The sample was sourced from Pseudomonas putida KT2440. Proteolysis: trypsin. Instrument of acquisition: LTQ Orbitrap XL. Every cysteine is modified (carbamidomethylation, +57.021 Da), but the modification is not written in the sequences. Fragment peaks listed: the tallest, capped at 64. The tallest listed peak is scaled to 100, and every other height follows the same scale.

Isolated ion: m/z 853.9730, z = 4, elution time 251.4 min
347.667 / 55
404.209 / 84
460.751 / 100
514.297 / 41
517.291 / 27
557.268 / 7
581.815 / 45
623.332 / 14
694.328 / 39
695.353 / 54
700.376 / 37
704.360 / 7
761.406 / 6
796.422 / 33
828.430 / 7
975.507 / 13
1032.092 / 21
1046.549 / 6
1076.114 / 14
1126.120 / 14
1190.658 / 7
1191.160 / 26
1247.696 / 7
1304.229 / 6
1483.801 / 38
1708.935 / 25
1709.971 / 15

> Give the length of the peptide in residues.
A total of 30 residues.

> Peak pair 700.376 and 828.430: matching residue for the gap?
gap=128.054; residue=glutamine (Q); residue mass=128.059

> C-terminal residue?
Arginine, i.e. R.

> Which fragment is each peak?
- 514.297: y4
- 700.376: y5
- 828.430: y6
- 975.507: y7
- 1046.549: y8
- 1483.801: y12
- 1708.935: y14
- 1032.092: y18(2+)
- 1126.120: y20(2+)
- 1190.658: y21(2+)
- 557.268: b5
- 694.328: b6
- 347.667: b6(2+)
- 404.209: b7(2+)
- 460.751: b8(2+)
- 517.291: b9(2+)
- 581.815: b10(2+)
- 704.360: b13(2+)
- 796.422: b15(2+)
- 623.332: b11-H2O(2+)
- 695.353: b13-H2O(2+)

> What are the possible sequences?
RGDLDHILIETSGLALPKPLVQAFQWPEIR (very strong)